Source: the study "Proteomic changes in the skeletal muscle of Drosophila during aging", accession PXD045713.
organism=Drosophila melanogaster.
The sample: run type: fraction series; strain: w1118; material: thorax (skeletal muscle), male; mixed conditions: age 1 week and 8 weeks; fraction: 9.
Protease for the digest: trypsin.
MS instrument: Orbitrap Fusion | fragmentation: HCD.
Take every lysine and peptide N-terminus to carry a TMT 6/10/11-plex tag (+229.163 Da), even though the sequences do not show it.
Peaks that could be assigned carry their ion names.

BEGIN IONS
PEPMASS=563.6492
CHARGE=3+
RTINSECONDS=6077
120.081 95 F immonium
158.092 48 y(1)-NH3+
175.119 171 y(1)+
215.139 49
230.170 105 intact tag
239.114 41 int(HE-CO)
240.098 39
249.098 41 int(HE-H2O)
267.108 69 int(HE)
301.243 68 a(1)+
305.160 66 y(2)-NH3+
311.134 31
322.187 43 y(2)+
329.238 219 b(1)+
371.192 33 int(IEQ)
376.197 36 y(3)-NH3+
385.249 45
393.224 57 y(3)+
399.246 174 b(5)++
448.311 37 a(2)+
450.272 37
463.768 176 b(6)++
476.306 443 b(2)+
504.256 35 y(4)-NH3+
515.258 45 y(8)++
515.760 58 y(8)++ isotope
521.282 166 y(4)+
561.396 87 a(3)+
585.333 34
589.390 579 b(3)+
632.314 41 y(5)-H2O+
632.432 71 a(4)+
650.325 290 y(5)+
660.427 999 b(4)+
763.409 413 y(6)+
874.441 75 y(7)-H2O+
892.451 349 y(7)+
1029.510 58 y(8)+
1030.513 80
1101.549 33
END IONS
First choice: VFLAHEIEQAFR [confident]
Elemental formula: C76[13C]4H122N19[15N]O20
Mass error: +0.5 ppm
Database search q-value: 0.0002
Measured neutral mass: 1687.926 Da